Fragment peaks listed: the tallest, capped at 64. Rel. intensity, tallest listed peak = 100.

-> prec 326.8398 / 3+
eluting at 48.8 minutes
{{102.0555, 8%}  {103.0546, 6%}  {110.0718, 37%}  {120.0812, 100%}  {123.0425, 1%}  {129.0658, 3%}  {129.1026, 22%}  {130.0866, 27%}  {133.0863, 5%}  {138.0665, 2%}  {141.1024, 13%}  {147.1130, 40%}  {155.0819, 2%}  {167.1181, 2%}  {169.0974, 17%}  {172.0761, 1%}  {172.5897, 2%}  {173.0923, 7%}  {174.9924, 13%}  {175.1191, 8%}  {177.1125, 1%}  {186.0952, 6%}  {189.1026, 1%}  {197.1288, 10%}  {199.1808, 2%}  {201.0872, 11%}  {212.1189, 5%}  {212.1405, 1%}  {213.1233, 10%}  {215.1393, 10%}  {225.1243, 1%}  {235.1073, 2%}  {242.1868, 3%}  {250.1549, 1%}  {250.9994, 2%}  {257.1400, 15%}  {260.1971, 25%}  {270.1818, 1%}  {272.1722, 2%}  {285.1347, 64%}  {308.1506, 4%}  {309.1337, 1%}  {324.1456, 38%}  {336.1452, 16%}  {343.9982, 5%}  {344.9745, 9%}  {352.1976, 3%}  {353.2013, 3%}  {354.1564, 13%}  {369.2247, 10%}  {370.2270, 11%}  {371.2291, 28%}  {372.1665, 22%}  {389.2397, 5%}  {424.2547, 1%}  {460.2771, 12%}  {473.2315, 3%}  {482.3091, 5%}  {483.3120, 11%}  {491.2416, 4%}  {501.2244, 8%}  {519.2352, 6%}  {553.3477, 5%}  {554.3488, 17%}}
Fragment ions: 147.1130 (y1 +K), 260.1971 (y2 +I), 389.2397 (y3 +E), 460.2771 (y4 +A), 285.1347 (b2 +HF), 372.1665 (b3 +S), 519.2352 (b4 +F), 129.1026 (y1-18), 130.0866 (y1-17), 242.1868 (y2-18), 371.2291 (y3-18), 354.1564 (b3-18), 501.2244 (b4-18), 257.1400 (a2), 491.2416 (a4), 173.0923 (int(AE-28)), 201.0872 (int(AE)), 235.1073 (int(FS)), 102.0555 (immonium E), 110.0718 (immonium H), 120.0812 (immonium F)
Possible identities:
#1 HFSFAEIK [99%]
Mods: none; Formula: C47H67N11O12; Theoretical neutral mass: 977.4971 Da; Mass error: +0.5 ppm; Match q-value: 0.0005; Observed mass: 977.498 Da; Order taken from the database: H1-F2

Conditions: Proteins were proteolysed with trypsin. Acquisition: HCD on Q Exactive HF.